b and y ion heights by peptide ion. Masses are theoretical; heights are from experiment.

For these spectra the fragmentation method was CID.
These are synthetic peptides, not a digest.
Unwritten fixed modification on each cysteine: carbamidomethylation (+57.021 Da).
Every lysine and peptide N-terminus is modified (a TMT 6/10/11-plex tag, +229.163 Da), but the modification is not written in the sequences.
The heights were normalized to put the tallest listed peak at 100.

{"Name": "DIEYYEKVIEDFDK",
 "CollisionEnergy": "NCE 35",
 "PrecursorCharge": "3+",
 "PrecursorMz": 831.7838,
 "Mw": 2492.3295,
 "peaks": [[345.197,23,"b1"],[376.276,40,"y1"],[377.203,6,"y4²⁺"],[458.281,13,"b2"],[491.303,4,"y2"],[587.324,18,"b3"],[638.371,42,"y3"],[700.379,61,"b7²⁺"],[726.429,21,"y8²⁺"],[750.387,62,"b4"],[753.398,17,"y4"],[790.950,6,"y9²⁺"],[806.455,34,"b9²⁺"],[870.977,32,"b10²⁺"],[872.482,11,"y10²⁺"],[882.441,20,"y5"],[913.450,7,"b5"],[928.490,100,"b11²⁺"],[954.014,20,"y11²⁺"],[995.525,21,"y6"],[1002.024,8,"b12²⁺"],[1018.535,11,"y12²⁺"],[1042.493,14,"b6"],[1059.538,88,"b13²⁺"],[1075.077,17,"y13²⁺"],[1094.593,9,"y7"],[1399.751,2,"b7"],[1498.819,1,"b8"]]}

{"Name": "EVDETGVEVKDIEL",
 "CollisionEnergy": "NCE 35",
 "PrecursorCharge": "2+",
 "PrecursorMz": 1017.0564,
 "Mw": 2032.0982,
 "peaks": [[359.213,5,"b1"],[458.281,4,"b2"],[573.308,28,"b3"],[702.351,8,"b4"],[772.932,8,"b10²⁺"],[803.398,5,"b5"],[830.446,100,"b11²⁺"],[846.513,8,"y5"],[860.420,6,"b6"],[886.988,19,"b12²⁺"],[945.582,9,"y6"],[951.509,49,"b13²⁺"],[959.488,10,"b7"],[1074.624,7,"y7"],[1088.531,12,"b8"],[1173.693,2,"y8"],[1187.599,5,"b9"],[1230.714,8,"y9"],[1331.762,8,"y10"],[1460.805,14,"y11"],[1575.832,4,"y12"],[1674.900,3,"y13"]]}

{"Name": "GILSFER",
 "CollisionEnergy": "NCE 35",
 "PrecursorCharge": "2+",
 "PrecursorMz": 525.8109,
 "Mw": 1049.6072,
 "peaks": [[175.119,36,"y1"],[269.635,3,"y4²⁺"],[287.192,20,"b1"],[304.162,2,"y2"],[400.276,26,"b2"],[451.230,3,"y3"],[513.360,31,"b3"],[538.262,10,"y4"],[600.392,46,"b4"],[651.346,22,"y5"],[747.460,40,"b5"],[764.430,7,"y6"],[876.503,100,"b6"]]}

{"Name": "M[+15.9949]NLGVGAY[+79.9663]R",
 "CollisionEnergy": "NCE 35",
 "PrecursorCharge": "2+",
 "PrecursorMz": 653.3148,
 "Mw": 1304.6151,
 "peaks": [[377.206,6,"b1"],[418.149,3,"y2"],[489.186,3,"y3"],[491.249,6,"b2"],[546.207,25,"y4"],[604.333,100,"b3"],[645.276,18,"y5"],[661.354,5,"b4"],[702.297,22,"y6"],[760.422,22,"b5"],[815.381,11,"y7"],[817.444,3,"b6"],[888.481,6,"b7"],[929.424,11,"y8"],[1131.511,8,"b8"]]}

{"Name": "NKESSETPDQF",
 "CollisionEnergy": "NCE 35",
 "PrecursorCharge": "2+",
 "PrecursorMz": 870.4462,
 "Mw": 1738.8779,
 "peaks": [[502.792,2,"b5²⁺"],[506.225,10,"y4"],[567.314,17,"b6²⁺"],[607.272,4,"y5"],[617.838,24,"b7²⁺"],[666.364,2,"b8²⁺"],[701.471,5,"b2"],[723.877,100,"b9²⁺"],[787.907,36,"b10²⁺"],[830.514,6,"b3"],[917.546,2,"b4"],[1004.578,3,"b5"],[1133.620,14,"b6"],[1234.668,29,"b7"],[1446.748,3,"b9"]]}